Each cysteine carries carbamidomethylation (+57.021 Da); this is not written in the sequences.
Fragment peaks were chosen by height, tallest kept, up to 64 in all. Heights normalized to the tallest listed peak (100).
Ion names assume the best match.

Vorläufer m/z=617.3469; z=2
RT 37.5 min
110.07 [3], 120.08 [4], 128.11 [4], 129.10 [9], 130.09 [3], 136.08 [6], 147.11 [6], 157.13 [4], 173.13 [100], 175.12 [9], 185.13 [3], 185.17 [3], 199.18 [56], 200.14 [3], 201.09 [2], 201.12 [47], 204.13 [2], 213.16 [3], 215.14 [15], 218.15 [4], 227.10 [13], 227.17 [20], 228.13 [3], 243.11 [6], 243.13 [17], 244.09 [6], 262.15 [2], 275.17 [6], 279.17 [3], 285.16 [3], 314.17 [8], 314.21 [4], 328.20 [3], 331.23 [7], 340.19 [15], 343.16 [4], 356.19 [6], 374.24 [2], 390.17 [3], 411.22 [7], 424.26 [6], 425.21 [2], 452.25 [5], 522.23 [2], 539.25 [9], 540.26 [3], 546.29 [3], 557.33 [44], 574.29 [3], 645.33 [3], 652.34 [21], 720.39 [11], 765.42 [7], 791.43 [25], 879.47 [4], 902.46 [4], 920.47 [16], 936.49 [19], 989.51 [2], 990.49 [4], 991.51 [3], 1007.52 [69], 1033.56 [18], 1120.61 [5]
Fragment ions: 175.12 (y1); 262.15 (y2); 425.21 (y3); 539.25 (y4); 652.34 (y5); 765.42 (y6); 879.47 (y7); 936.49 (y8); 1007.52 (y9); 1120.61 (y10); 227.17 (b2); 522.23 (y4-NH3); 989.51 (y9-H2O); 990.49 (y9-NH3); 452.25 (b5-NH3); 199.18 (a2); 243.11 (internal-AGN); 285.16 (internal-GNI); 356.19 (internal-IAGN); 136.08 (Y immonium)
Best match: IIAGNIINYSR (prob. 0.90)
Modifications: none; Chemical formula: C55H92N16O16; Theoretical neutral mass: 1232.6877 Da; Explained intensity: 36%; Bond coverage: 10 of 10; Order not fixed by the main ion series: none

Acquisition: The proteins had been digested by trypsin. Spectra were acquired by HCD fragmentation; the instrument was Q Exactive.